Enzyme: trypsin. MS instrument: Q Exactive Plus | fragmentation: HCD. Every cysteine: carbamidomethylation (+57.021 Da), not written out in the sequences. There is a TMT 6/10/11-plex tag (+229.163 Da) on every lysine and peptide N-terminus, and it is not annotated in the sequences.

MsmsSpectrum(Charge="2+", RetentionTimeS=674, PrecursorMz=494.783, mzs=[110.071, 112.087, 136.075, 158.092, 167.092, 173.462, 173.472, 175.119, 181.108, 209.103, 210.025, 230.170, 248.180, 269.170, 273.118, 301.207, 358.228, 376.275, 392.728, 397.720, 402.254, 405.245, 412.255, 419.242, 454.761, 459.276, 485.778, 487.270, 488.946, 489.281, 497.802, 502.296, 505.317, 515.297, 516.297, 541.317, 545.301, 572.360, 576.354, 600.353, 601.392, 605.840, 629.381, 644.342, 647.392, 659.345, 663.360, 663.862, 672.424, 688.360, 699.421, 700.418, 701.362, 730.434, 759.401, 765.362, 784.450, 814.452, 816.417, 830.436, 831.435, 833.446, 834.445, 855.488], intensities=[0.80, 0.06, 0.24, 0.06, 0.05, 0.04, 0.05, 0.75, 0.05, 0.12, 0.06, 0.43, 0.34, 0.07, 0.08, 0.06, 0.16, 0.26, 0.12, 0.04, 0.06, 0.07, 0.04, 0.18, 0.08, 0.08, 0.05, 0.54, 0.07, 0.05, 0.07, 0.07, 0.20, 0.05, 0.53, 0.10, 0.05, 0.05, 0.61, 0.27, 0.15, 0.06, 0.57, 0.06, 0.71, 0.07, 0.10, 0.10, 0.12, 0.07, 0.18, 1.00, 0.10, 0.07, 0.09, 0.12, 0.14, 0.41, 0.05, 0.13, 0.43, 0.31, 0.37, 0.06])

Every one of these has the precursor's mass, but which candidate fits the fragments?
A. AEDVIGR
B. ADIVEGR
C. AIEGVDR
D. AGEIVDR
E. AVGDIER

Select D (AGEIVDR). Count the b and y ions that match: 5 for A, 4 for B, 6 for C, 9 for D and 4 for E.

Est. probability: 0.99
Assigned peaks:
175.119 y1
502.296 y4
688.360 y6
301.207 b1
358.228 b2
487.270 b3
600.353 b4
699.421 b5
814.452 b6
158.092 y1-NH3
273.118 y2-NH3
459.276 a3
572.360 a4
485.778 p-H2O^2
112.087 imm R-NH3
230.170 intact tag
Looks chimeric with: TANLAHAAEK (3+), giving y1 376.275, b2 402.254, y2 505.317, b3 516.297, y3 576.354, b4 629.381, y4 647.392, b5 700.418, y5 784.450, y6 855.488